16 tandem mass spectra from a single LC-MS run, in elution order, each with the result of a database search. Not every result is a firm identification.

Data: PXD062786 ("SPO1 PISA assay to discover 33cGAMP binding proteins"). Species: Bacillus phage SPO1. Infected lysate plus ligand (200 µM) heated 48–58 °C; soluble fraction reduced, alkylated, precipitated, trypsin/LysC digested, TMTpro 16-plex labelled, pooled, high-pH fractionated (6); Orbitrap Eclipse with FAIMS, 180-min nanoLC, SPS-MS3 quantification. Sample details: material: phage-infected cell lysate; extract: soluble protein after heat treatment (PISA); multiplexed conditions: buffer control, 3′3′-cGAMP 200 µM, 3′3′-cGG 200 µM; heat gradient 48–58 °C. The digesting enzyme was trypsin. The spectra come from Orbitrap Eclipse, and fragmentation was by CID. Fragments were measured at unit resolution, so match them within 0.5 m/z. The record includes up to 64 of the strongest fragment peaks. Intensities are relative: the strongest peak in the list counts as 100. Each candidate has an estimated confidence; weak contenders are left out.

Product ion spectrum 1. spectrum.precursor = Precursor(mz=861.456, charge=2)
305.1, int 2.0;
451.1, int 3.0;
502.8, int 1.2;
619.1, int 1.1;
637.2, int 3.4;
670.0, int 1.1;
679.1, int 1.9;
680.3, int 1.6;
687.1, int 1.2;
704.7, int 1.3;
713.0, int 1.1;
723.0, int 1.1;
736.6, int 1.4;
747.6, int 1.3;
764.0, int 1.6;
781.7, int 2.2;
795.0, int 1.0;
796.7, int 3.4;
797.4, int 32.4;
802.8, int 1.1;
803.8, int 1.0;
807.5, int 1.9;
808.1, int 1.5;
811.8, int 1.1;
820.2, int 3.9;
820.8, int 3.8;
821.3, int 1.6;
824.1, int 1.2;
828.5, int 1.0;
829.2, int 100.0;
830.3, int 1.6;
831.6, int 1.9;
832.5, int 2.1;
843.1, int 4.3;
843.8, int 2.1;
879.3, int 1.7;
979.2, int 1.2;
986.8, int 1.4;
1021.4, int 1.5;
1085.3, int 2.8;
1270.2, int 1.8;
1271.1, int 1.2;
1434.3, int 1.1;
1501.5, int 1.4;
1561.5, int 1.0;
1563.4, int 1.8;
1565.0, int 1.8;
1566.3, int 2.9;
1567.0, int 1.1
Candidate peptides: {"[TMTpro]-M[Oxidation]GSM[Oxidation]GSVVGEK[TMTpro]": "90%"}
Neutral mass: 1720.897 Da
Fragment assignments: [(451.1, "y1"), (637.2, "y3"), (1085.3, "b8")]

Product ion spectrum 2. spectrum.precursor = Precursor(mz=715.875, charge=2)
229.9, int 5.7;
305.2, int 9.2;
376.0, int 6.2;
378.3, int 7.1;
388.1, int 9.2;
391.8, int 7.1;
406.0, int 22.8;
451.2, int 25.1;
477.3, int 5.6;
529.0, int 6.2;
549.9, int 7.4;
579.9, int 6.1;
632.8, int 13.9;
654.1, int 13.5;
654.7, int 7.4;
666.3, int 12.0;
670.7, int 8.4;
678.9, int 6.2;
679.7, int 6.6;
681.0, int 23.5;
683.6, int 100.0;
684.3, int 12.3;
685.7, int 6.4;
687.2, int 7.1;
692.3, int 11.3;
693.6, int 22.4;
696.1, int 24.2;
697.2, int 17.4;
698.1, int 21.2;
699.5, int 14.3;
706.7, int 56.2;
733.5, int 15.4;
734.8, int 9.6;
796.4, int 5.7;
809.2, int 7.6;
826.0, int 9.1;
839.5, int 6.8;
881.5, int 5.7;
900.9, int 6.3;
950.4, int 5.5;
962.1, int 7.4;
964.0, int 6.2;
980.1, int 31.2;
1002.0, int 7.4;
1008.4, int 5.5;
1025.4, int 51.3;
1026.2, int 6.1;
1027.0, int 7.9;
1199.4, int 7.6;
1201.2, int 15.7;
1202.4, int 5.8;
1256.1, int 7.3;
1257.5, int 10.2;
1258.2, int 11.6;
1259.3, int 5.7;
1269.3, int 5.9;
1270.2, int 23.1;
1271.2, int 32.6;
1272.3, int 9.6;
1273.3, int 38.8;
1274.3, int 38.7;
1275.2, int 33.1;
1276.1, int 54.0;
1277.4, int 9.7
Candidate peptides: {"[TMTpro]-TAEEASSYIR": "85%"}
Neutral mass: 1429.735 Da
Fragment assignments: [(378.3, "a1"), (406.0, "b1"), (451.2, "y3"), (477.3, "b2"), (696.1, "y6"), (706.7, "precursor-H2O 2+"), (962.1, "b7-H2O"), (980.1, "b7"), (1008.4, "y9-NH3"), (1025.4, "y9"), (1026.2, "y9 isotope")]

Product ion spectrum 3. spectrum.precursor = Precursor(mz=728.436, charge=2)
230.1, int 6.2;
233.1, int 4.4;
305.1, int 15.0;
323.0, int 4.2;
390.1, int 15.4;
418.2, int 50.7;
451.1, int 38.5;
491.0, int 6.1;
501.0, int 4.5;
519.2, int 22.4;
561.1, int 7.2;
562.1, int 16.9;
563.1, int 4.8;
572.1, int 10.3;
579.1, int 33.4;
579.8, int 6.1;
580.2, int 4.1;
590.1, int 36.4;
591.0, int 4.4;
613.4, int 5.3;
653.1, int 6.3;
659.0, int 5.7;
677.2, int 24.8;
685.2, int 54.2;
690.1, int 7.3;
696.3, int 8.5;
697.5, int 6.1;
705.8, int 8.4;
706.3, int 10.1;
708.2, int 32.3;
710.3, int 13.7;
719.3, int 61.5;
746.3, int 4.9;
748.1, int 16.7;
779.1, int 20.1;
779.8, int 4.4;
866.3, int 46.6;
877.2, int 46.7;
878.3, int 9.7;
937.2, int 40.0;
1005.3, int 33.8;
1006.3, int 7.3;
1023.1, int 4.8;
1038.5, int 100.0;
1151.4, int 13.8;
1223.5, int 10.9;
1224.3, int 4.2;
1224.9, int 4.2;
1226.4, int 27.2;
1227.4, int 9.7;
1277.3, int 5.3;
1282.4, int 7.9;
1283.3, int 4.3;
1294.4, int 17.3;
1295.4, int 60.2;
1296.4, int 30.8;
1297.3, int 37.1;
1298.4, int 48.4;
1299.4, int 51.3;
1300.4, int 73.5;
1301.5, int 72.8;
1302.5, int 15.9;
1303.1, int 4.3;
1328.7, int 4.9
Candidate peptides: {"[TMTpro]-LTASAEQK[TMTpro]": "99%"}
Organism: Bacillus phage
Neutral mass: 1454.857 Da
Fragment assignments: [(390.1, "a1 or y4 2+"), (418.2, "b1"), (451.1, "y1"), (491.0, "a2"), (501.0, "b2-H2O"), (519.2, "b2"), (561.1, "y2-H2O"), (562.1, "a3 or y2-NH3"), (572.1, "b3-H2O"), (579.1, "y2"), (590.1, "b3"), (591.0, "b3 isotope"), (659.0, "b4-H2O"), (677.2, "b4"), (690.1, "y3-H2O"), (708.2, "y3"), (719.3, "precursor-H2O 2+"), (748.1, "b5"), (779.1, "y4"), (866.3, "y5"), (877.2, "b6"), (878.3, "b6 isotope"), (937.2, "y6"), (1005.3, "b7"), (1006.3, "b7 isotope"), (1038.5, "y7")]

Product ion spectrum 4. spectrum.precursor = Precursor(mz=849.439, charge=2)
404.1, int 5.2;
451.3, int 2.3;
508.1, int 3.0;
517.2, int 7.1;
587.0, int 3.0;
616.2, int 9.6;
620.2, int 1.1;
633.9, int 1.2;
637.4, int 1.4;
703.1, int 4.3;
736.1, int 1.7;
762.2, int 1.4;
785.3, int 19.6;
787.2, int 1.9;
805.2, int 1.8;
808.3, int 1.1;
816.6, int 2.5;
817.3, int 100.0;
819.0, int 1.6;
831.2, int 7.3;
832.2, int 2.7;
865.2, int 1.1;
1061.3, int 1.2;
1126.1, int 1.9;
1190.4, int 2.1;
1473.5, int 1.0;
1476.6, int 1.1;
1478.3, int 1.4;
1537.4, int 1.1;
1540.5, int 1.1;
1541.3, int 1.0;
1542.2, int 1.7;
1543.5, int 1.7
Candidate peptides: {"[TMTpro]-M[Oxidation]M[Oxidation]AYEVEGK[TMTpro]": "90%"}
Organism: Bacillus phage
Neutral mass: 1696.863 Da
Fragment assignments: [(451.3, "y1"), (508.1, "y2"), (1190.4, "b7")]

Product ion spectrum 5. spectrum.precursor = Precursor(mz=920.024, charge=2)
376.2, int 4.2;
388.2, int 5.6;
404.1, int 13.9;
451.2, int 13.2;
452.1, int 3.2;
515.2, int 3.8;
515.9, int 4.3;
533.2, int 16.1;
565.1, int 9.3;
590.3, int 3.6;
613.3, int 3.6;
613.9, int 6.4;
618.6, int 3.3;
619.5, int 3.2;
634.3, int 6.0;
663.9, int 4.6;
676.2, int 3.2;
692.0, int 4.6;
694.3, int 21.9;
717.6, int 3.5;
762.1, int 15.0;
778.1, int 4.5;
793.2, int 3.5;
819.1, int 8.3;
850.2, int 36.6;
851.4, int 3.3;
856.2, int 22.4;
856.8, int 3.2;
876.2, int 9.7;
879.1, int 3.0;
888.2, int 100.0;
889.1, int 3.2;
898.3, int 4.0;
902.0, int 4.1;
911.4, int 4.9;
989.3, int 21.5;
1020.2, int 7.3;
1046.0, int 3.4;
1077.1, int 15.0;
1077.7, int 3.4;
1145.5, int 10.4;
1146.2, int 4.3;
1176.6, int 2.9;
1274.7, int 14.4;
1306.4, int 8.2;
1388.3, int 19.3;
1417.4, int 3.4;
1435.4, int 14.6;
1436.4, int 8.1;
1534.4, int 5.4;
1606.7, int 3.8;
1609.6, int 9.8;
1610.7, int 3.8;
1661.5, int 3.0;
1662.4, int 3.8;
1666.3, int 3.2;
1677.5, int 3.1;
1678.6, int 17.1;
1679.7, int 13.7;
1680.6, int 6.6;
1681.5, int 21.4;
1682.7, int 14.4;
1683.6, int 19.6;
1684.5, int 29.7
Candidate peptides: {"[TMTpro]-VETQGGIGVENK[TMTpro]": "99%"}
Neutral mass: 1838.033 Da
Fragment assignments: [(376.2, "a1"), (404.1, "b1"), (451.2, "y1"), (452.1, "y1 isotope"), (515.2, "b2-H2O"), (533.2, "b2"), (565.1, "y2"), (634.3, "b3"), (676.2, "y3-H2O"), (694.3, "y3"), (762.1, "b4"), (793.2, "y4"), (819.1, "b5"), (850.2, "y5"), (851.4, "y5 isotope"), (876.2, "b6"), (989.3, "b7"), (1020.2, "y7"), (1077.1, "y8"), (1145.5, "b9"), (1274.7, "b10"), (1306.4, "y10"), (1388.3, "b11"), (1435.4, "y11"), (1436.4, "y11 isotope")]

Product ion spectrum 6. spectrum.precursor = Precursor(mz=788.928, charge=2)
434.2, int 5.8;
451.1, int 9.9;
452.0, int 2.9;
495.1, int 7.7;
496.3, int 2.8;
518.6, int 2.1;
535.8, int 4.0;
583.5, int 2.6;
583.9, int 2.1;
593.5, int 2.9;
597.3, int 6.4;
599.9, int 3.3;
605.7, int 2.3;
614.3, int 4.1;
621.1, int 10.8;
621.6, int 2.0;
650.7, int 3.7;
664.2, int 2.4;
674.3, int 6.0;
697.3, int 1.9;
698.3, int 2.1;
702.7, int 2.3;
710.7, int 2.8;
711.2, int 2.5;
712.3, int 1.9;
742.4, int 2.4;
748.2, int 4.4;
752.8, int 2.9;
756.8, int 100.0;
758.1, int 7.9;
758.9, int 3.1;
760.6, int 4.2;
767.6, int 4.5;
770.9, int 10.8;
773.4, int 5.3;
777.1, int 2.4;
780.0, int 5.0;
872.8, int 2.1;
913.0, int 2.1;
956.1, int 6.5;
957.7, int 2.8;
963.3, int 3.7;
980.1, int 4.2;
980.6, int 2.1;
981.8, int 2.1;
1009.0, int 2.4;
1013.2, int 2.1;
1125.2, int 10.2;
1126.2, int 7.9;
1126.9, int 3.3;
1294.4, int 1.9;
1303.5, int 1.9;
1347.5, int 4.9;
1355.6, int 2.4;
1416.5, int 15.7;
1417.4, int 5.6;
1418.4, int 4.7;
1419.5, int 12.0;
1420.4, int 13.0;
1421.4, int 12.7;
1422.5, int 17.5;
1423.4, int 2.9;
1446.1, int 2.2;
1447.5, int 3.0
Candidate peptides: {"[TMTpro]-M[Oxidation]PDIGEYK[TMTpro]": "90%"}
Neutral mass: 1575.841 Da
Fragment assignments: [(451.1, "y1"), (614.3, "y2"), (664.2, "b3"), (777.1, "b4"), (963.3, "b6"), (1125.2, "y7")]

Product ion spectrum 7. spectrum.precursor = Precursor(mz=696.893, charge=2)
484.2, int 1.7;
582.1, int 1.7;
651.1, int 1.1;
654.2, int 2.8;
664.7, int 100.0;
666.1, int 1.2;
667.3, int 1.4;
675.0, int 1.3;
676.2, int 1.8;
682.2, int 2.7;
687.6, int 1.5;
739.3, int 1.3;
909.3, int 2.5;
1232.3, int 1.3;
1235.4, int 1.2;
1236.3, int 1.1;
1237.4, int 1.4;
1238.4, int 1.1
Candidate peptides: {"[TMTpro]-AM[Oxidation]SEGIPVIR": "60%"}
Neutral mass: 1391.771 Da
Fragment assignments: [(484.2, "y4"), (654.2, "y6"), (909.3, "b6")]

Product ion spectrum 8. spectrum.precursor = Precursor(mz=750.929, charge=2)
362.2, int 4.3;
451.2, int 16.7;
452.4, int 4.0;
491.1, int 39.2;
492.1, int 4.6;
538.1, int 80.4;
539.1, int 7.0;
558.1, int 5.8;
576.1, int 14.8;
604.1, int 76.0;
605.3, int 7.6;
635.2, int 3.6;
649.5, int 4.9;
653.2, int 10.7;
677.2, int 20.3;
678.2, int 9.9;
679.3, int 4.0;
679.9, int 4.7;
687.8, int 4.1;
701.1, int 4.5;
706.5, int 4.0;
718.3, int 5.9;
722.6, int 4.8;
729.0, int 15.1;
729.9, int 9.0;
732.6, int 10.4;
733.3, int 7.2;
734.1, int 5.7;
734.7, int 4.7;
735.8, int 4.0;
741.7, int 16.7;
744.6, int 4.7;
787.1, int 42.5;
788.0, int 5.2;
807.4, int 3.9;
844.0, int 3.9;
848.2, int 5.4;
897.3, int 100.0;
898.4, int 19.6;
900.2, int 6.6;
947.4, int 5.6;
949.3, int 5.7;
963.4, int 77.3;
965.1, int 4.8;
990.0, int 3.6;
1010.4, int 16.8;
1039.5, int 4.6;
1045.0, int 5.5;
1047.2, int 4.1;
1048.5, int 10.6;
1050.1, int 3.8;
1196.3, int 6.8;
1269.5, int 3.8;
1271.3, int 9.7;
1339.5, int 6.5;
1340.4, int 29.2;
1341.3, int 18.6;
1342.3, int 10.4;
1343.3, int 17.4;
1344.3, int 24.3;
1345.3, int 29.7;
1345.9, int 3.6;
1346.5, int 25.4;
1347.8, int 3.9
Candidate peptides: {"[TMTpro]-GEIPFDSK[TMTpro]": "99%"}
Neutral mass: 1499.843 Da
Fragment assignments: [(362.2, "b1"), (451.2, "y1"), (452.4, "y1 isotope"), (491.1, "b2"), (492.1, "b2 isotope"), (538.1, "y2"), (539.1, "y2 isotope"), (576.1, "a3"), (604.1, "b3"), (605.3, "b3 isotope"), (635.2, "y3-H2O"), (653.2, "y3"), (741.7, "precursor-H2O 2+"), (848.2, "b5"), (897.3, "y5"), (898.4, "y5 isotope"), (963.4, "b6"), (1010.4, "y6")]

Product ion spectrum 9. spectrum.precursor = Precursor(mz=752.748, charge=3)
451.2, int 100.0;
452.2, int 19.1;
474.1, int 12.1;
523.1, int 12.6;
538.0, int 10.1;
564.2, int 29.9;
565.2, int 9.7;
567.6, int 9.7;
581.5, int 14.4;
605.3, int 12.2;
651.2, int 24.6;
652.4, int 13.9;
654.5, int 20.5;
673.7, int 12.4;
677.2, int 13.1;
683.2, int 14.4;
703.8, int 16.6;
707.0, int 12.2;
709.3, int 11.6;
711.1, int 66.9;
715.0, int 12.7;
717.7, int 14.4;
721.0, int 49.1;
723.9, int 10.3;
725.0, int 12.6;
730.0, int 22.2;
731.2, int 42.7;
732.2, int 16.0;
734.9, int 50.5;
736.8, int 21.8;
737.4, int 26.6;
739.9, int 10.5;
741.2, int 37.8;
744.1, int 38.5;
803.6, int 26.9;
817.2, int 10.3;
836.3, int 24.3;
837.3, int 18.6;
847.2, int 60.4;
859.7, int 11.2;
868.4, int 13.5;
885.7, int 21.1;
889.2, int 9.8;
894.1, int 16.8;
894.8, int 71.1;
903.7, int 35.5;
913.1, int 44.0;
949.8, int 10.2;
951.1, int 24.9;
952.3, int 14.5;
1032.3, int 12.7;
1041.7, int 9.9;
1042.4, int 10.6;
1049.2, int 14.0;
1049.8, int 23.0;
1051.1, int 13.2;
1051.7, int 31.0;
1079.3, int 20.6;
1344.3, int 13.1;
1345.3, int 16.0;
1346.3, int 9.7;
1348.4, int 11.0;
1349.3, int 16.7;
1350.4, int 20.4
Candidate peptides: {"[TMTpro]-LAEQASSSNDIGQSLK[TMTpro]": "90%"}
Neutral mass: 2255.222 Da
Fragment assignments: [(451.2, "y1"), (452.2, "y1 isotope"), (564.2, "y2"), (565.2, "y2 isotope"), (651.2, "y3"), (652.4, "y3 isotope"), (654.5, "b10 2+"), (677.2, "y10 2+"), (711.1, "b11 2+"), (803.6, "b13 2+"), (817.2, "b5"), (836.3, "y5"), (847.2, "b14 2+"), (903.7, "b15 2+")]

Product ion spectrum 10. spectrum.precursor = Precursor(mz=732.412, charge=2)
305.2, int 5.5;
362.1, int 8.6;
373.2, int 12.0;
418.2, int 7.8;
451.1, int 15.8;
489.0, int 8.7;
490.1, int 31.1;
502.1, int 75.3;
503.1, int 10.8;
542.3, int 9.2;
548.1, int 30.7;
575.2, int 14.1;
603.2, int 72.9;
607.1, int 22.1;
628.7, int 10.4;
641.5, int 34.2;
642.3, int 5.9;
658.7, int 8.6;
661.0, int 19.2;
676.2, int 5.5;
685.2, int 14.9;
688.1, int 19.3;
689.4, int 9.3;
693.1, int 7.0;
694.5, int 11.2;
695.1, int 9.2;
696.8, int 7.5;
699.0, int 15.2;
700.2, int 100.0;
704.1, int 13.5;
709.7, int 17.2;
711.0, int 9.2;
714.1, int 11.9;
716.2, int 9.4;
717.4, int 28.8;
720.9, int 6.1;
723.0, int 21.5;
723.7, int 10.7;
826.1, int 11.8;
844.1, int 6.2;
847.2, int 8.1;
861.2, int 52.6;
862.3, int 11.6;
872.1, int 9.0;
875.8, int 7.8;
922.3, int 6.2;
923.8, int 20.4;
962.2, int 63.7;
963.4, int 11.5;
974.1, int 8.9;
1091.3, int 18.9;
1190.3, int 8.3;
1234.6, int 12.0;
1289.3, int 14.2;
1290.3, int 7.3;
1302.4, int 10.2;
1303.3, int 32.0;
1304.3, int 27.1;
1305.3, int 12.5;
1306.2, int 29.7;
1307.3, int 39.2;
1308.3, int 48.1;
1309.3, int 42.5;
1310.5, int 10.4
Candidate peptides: {"[TMTpro]-GQIPFDEVVR": "99%"}
Neutral mass: 1462.809 Da
Fragment assignments: [(362.1, "b1"), (373.2, "y3"), (490.1, "b2"), (502.1, "y4"), (503.1, "y4 isotope"), (575.2, "a3"), (603.2, "b3"), (700.2, "b4"), (844.1, "y7-NH3"), (847.2, "b5"), (861.2, "y7"), (862.3, "y7 isotope"), (962.2, "b6"), (963.4, "b6 isotope"), (1091.3, "b7"), (1190.3, "b8")]

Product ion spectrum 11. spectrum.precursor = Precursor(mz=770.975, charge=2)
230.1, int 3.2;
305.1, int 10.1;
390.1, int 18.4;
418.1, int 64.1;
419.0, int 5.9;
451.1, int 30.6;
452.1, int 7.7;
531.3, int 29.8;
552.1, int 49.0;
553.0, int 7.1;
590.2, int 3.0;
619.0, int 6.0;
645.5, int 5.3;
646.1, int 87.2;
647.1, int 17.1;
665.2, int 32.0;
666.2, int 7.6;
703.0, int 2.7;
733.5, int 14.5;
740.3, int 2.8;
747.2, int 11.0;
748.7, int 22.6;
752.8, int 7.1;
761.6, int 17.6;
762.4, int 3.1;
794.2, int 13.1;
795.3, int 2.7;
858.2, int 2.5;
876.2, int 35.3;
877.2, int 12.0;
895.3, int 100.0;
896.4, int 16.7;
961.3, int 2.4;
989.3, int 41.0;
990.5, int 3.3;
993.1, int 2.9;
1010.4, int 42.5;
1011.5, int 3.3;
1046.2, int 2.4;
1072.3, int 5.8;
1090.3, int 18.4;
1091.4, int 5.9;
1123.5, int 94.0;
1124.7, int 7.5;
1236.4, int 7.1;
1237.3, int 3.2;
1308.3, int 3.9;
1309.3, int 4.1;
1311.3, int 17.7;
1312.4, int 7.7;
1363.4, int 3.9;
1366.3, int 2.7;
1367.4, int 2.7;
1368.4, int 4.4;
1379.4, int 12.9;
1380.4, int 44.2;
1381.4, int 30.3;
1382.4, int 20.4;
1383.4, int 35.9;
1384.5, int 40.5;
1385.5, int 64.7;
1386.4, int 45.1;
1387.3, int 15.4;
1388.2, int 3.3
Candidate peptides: {"[TMTpro]-IIDTEITK[TMTpro]": "99%"}
Neutral mass: 1539.935 Da
Fragment assignments: [(390.1, "a1"), (418.1, "b1"), (419.0, "b1 isotope"), (451.1, "y1"), (452.1, "y1 isotope"), (531.3, "b2"), (552.1, "y2"), (553.0, "y2 isotope"), (646.1, "b3"), (647.1, "b3 isotope"), (665.2, "y3"), (666.2, "y3 isotope"), (747.2, "b4"), (761.6, "precursor-H2O 2+"), (794.2, "y4"), (795.3, "y4 isotope"), (858.2, "b5-H2O"), (876.2, "b5"), (877.2, "b5 isotope"), (895.3, "y5"), (896.4, "y5 isotope"), (961.3, "a6"), (989.3, "b6"), (1010.4, "y6"), (1011.5, "y6 isotope"), (1072.3, "b7-H2O"), (1090.3, "b7"), (1091.4, "b7 isotope"), (1123.5, "y7")]

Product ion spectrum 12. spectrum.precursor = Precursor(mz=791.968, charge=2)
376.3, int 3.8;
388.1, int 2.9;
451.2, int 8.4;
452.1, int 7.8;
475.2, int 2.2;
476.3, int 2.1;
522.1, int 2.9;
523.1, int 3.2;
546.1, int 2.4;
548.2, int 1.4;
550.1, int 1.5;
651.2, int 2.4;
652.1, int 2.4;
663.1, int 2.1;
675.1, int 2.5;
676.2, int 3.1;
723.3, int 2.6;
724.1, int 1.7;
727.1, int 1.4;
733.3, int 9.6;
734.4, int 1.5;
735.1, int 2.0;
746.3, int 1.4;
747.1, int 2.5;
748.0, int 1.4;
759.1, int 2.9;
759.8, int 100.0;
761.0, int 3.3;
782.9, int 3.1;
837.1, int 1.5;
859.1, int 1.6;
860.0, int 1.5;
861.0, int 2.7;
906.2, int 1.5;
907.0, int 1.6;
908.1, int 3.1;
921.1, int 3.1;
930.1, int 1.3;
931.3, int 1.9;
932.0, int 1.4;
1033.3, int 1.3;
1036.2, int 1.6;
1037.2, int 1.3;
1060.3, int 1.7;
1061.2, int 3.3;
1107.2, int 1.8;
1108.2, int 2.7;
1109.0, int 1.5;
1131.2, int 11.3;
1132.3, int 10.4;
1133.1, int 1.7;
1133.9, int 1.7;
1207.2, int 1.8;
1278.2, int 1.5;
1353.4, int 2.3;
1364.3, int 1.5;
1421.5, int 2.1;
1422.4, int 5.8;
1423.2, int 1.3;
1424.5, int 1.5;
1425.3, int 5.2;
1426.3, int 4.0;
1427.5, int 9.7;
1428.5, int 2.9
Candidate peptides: {"[TMTpro]-M[Oxidation]PIEELVK[TMTpro]": "90%"}
Neutral mass: 1581.921 Da
Fragment assignments: [(451.2, "y1"), (663.1, "y3"), (921.1, "y5"), (1131.2, "y7")]

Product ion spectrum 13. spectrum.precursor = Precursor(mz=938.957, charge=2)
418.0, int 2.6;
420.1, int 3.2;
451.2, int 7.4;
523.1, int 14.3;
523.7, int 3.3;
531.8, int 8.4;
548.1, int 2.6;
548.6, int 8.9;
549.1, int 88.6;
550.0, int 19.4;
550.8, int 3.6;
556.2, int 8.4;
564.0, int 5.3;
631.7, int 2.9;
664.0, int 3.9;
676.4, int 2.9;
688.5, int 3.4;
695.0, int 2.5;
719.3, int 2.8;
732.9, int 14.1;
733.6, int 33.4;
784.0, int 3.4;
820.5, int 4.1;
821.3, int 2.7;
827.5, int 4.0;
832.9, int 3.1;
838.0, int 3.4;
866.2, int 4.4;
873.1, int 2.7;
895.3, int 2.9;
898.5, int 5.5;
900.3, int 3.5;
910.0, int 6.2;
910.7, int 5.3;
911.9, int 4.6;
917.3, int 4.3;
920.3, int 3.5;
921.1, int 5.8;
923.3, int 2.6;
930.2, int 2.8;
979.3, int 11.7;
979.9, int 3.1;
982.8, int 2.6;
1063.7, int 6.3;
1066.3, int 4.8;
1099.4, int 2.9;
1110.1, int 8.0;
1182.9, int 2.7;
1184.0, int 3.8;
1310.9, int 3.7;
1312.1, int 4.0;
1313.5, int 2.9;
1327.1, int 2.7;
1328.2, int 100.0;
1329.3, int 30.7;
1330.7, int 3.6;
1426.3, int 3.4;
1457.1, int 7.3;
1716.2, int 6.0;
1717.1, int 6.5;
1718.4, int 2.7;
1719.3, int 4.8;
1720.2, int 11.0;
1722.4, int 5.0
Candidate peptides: {"[TMTpro]-DNGQFISFDPNYR": "95%"}
Neutral mass: 1875.899 Da
Fragment assignments: [(420.1, "b1"), (549.1, "y4"), (550.0, "y4 isotope"), (664.0, "y5"), (719.3, "b4"), (866.2, "b5"), (979.3, "b6"), (1066.3, "b7"), (1328.2, "b9"), (1329.3, "b9 isotope")]

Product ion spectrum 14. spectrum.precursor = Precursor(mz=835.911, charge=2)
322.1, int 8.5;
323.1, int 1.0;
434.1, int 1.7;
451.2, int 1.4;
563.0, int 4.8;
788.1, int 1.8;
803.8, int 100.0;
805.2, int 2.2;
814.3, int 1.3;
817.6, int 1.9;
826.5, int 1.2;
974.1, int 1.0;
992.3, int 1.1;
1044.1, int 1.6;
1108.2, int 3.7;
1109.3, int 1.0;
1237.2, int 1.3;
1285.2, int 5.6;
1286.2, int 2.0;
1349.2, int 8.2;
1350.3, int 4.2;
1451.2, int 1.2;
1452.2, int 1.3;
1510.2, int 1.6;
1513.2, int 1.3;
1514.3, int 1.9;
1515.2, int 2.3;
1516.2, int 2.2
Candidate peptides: {"[TMTpro]-EEPQWM[Oxidation]LDFR": "90%"}
Neutral mass: 1669.807 Da
Fragment assignments: [(322.1, "y2"), (563.0, "b2"), (1108.2, "y8"), (1109.3, "y8 isotope"), (1349.2, "b8"), (1350.3, "b8 isotope")]

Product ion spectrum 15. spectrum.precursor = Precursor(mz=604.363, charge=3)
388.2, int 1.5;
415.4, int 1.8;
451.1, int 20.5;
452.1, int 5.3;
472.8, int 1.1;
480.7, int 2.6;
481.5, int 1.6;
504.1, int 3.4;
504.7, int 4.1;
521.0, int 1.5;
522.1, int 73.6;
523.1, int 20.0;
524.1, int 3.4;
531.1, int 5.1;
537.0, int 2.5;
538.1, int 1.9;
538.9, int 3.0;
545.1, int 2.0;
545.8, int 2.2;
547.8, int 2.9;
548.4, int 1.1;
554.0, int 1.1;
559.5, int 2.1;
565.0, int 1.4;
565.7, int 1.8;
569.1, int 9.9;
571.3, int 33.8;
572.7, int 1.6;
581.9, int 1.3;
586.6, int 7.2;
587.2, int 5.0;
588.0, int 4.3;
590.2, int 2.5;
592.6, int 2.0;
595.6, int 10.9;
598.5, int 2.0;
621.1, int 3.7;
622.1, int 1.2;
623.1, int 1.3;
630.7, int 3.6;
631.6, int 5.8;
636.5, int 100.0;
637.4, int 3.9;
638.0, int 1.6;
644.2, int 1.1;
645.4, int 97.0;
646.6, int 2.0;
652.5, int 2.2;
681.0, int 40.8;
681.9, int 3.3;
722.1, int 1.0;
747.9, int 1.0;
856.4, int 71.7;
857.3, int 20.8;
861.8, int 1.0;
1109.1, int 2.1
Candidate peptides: {"[TMTpro]-QSLDIVETVAK[TMTpro]": "99%"}
Neutral mass: 1810.067 Da
Fragment assignments: [(451.1, "y1"), (452.1, "y1 isotope"), (480.7, "b6 2+"), (504.1, "y2-H2O"), (522.1, "y2"), (523.1, "y2 isotope"), (545.1, "b7 2+"), (586.6, "b8-H2O 2+"), (595.6, "b8 2+"), (621.1, "y3"), (622.1, "y3 isotope"), (636.5, "b9-H2O 2+"), (645.4, "b9 2+"), (681.0, "b10 2+")]

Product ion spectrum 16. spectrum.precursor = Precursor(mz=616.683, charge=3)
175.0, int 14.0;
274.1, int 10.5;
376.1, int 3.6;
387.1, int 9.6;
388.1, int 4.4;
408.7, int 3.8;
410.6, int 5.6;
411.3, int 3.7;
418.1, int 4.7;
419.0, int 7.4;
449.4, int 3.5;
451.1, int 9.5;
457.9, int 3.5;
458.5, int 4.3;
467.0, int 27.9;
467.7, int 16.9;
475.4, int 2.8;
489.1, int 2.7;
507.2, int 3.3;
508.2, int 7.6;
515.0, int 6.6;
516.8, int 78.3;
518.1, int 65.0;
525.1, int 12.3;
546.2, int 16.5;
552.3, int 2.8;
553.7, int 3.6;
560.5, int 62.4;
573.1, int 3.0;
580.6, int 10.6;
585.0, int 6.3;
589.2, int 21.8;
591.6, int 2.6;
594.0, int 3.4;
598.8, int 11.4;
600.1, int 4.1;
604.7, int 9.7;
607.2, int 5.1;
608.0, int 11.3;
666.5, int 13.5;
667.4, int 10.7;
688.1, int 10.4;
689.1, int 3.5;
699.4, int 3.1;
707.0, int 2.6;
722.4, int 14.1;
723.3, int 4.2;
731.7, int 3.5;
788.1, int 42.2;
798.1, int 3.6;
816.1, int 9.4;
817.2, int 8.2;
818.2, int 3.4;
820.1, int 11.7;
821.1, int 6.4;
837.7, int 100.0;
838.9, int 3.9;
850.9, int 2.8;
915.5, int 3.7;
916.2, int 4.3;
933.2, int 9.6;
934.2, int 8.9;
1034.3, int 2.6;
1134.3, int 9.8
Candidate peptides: {"[TMTpro]-ESEGLIVQATELVR": "99%"}
Neutral mass: 1847.027 Da
Fragment assignments: [(175.0, "y1"), (274.1, "y2"), (387.1, "y3"), (408.7, "y7 2+"), (516.8, "b7 2+"), (580.6, "b8 2+"), (688.1, "y6"), (689.1, "y6 isotope"), (722.4, "b11-H2O 2+"), (788.1, "b12 2+"), (816.1, "y7"), (837.7, "b13 2+"), (933.2, "b6")]